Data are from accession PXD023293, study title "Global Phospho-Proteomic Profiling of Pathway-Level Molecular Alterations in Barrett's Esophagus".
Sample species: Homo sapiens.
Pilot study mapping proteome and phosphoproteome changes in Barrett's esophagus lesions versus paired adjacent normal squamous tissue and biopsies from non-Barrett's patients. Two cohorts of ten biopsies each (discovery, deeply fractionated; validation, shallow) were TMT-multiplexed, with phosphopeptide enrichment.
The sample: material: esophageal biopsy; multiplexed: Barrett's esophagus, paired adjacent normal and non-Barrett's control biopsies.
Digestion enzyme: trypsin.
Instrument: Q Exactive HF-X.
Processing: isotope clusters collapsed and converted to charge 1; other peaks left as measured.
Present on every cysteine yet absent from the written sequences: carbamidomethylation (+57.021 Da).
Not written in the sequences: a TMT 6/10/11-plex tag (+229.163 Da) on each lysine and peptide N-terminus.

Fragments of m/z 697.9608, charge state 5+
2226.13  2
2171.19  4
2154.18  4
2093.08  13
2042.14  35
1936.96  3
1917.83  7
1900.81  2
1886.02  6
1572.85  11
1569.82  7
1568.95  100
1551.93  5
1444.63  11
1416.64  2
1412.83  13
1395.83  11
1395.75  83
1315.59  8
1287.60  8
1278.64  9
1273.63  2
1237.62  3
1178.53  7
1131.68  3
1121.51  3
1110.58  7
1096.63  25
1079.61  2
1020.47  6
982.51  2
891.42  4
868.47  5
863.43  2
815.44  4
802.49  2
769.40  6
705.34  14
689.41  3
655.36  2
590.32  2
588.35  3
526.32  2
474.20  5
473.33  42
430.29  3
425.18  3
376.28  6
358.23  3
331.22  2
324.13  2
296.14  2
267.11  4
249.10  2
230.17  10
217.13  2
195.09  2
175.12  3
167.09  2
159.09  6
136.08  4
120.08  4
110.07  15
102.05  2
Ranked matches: {"TVCDWETGHEPFNDPALRGEKDPK": "99%"}
Modifications: only the fixed ones
Precursor error: +0.6 ppm
Protein's organism: Homo sapiens
Neutral mass: 3484.768 Da
Peak annotations: 376.28 [y1], 473.33 [y2], 588.35 [y3], 1131.68 [y6], 1568.95 [y10], 2042.14 [y14], 2171.19 [y15], 331.22 [b1], 430.29 [b2], 590.32 [b3], 705.34 [b4], 891.42 [b5], 1020.47 [b6], 1121.51 [b7], 1178.53 [b8], 1315.59 [b9], 1444.63 [b10], 1917.83 [b14], 1551.93 [y10-17], 1900.81 [b14-17], 863.43 [a5], 1287.60 [a9], 1416.64 [a10], 167.09 [int(GH-28)], 195.09 [int(GH)], 249.10 [int(HE-18)], 267.11 [int(HE)], 296.14 [int(TGH)], 324.13 [int(GHE)], 425.18 [int(ETGH)], 474.20 [int(WETG)], 102.05 [E immonium], 110.07 [H immonium], 120.08 [F immonium], 159.09 [W immonium], 230.17 [intact tag]